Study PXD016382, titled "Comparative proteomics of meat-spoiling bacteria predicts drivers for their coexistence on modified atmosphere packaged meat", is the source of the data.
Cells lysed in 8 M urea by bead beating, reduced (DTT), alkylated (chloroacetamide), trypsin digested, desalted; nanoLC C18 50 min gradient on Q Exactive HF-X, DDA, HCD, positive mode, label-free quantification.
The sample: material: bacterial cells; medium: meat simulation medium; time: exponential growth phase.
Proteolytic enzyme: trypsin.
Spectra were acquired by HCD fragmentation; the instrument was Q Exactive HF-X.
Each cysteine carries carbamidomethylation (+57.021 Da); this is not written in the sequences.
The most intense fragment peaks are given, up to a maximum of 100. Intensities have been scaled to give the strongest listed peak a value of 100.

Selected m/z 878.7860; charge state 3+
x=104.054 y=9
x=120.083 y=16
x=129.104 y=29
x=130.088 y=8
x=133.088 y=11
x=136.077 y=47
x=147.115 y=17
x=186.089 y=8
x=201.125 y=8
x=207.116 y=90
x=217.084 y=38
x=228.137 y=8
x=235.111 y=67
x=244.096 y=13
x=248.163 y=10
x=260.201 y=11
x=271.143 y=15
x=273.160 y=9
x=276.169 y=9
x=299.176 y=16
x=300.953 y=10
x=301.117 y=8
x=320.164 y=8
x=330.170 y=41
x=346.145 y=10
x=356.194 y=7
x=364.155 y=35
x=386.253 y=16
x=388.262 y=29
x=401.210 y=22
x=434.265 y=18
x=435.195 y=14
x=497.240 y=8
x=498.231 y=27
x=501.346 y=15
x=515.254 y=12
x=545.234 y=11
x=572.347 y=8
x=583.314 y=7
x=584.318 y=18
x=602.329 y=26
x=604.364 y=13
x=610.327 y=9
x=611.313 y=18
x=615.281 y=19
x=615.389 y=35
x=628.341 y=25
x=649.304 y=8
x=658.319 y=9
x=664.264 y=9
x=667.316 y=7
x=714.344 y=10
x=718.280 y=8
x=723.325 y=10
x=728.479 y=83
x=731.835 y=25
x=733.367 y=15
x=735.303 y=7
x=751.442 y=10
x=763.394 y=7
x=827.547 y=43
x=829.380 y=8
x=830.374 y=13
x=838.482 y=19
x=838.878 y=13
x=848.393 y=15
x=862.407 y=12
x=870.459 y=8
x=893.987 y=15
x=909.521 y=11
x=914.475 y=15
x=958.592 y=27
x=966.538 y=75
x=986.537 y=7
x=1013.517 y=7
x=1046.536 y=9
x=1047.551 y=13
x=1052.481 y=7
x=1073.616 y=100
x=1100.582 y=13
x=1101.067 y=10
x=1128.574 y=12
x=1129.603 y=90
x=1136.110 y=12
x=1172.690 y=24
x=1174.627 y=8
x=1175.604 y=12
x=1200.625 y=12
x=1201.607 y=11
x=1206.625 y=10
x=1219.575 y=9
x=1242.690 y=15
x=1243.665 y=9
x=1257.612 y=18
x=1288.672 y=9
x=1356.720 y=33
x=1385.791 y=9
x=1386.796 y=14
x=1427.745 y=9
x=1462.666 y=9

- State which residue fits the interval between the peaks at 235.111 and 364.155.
  That is a gap of 129.044, so it matches glutamate (E) (residue mass 129.043).

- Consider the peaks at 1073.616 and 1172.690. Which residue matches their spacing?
  Between the peaks lies a gap of 99.074, matching valine (V), for which the residue mass is 99.068.

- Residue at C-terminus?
  K, that is, lysine.

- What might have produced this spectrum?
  {"AYEANDAIKN[Deamidated]GANEVDMVINIGALK": "strong, 95%"}

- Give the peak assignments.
  104.054 M immonium, 129.104 y1-H2O, 130.088 y1-NH3, 136.077 Y immonium, 147.115 y1, 186.089 int(AN), 207.116 a2, 228.137 int(IN), 235.111 b2, 244.096 int(NE), 260.201 y2, 301.117 int(AND), 346.145 b3-H2O, 364.155 b3, 388.262 y4, 435.195 b4, 501.346 y5, 615.389 y6, 658.319 b13-H2O++, 664.264 b6, 667.316 b13++, 718.280 b7-NH3, 723.325 b14-NH3++, 728.479 y7, 731.835 b14++, 735.303 b7, 827.547 y8, 830.374 b8-H2O, 838.878 b16++, 848.393 b8, 893.987 y17++, 958.592 y9, 1073.616 y10, 1100.582 y21++, 1136.110 y22++, 1172.690 y11, 1200.625 y23++, 1219.575 b12, 1462.666 b14

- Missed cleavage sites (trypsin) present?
  1, C-terminal to K9.

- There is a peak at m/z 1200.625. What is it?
  Identity of m/z 1200.625: y23++ - the last 23 residues (EANDAIKNGANEVDMVINIGALK), charge 2+.